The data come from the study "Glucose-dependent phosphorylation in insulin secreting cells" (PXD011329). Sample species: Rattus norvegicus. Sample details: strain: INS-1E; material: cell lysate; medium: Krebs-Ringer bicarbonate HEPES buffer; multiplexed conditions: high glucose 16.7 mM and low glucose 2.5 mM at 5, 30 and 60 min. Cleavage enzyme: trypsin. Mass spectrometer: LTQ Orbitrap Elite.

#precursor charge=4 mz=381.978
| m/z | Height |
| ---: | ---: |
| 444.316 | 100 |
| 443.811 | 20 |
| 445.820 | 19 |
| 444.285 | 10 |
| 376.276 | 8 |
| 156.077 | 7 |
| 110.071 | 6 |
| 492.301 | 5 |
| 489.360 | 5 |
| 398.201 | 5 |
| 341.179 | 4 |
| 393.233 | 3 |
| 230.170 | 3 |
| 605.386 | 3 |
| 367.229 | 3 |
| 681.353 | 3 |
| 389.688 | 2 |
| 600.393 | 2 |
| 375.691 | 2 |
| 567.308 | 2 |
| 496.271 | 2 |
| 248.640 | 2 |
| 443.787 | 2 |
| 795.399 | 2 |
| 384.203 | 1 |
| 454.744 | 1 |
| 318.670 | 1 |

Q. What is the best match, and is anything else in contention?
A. {"(tmt)-HEANNLQLK(tmt)": "99%"}

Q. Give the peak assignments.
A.
376.276,y1
489.360,y2
367.229,b1
496.271,b2
248.640,b2++
567.308,b3
681.353,b4
341.179,b4++
795.399,b5
398.201,b5++
454.744,b6++
600.393,y3-NH3
389.688,b5-NH3++
110.071,immonium H
230.170,intact tag

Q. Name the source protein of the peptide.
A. Stress-induced-phosphoprotein 1 (Stip1, O35814), residues 101 to 109.